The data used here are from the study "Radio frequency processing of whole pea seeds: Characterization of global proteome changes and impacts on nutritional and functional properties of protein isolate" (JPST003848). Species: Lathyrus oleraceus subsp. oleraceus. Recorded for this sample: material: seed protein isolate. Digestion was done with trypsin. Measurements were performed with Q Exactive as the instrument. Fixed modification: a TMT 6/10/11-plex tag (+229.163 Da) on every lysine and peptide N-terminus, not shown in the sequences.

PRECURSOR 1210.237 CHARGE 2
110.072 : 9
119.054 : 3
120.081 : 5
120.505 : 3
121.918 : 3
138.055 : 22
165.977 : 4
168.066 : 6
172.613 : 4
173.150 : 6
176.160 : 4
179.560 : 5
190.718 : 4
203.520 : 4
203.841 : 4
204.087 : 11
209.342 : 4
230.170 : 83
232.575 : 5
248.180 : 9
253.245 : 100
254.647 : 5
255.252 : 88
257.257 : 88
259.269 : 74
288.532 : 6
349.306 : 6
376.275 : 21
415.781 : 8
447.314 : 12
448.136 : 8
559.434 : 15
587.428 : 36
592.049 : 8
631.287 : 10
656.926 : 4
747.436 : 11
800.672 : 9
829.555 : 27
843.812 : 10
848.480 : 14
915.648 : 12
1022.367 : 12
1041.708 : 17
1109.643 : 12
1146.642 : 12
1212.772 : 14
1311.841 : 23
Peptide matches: {"KLELVNGVLFTGGWAK": "99%"}
Elemental formula: C106[13C]12H190N23[15N]3O27
Explained intensity: 32%
Bond coverage: 9 of 15
Source protein: folate gamma-glutamyl hydrolase (KIW84_056597, A0A9D4X0Z7)
Position in protein: 103-118
Organism: Pisum sativum
Neutral mass: 2418.459 Da
Order not shown by the fragments: L2-E3, L4-V5, N6-G7, L9-F10, G12-W14
Peaks accounted for:
110.072 : 9 <n/a>
119.054 : 3 <n/a>
120.081 : 5 <immonium F>
120.505 : 3 <n/a>
121.918 : 3 <n/a>
138.055 : 22 <n/a>
165.977 : 4 <n/a>
168.066 : 6 <n/a>
172.613 : 4 <n/a>
173.150 : 6 <n/a>
176.160 : 4 <n/a>
179.560 : 5 <n/a>
190.718 : 4 <n/a>
203.520 : 4 <n/a>
203.841 : 4 <n/a>
204.087 : 11 <n/a>
209.342 : 4 <n/a>
230.170 : 83 <tag ion>
232.575 : 5 <n/a>
248.180 : 9 <n/a>
253.245 : 100 <n/a>
254.647 : 5 <n/a>
255.252 : 88 <n/a>
257.257 : 88 <n/a>
259.269 : 74 <n/a>
288.532 : 6 <n/a>
349.306 : 6 <n/a>
376.275 : 21 <y1>
415.781 : 8 <n/a>
447.314 : 12 <y2>
448.136 : 8 <n/a>
559.434 : 15 <a1>
587.428 : 36 <b1>
592.049 : 8 <n/a>
631.287 : 10 <n/a>
656.926 : 4 <n/a>
747.436 : 11 <y5>
800.672 : 9 <n/a>
829.555 : 27 <b3>
843.812 : 10 <n/a>
848.480 : 14 <y6>
915.648 : 12 <n/a>
1022.367 : 12 <n/a>
1041.708 : 17 <b5>
1109.643 : 12 <n/a>
1146.642 : 12 <n/a>
1212.772 : 14 <b7>
1311.841 : 23 <b8>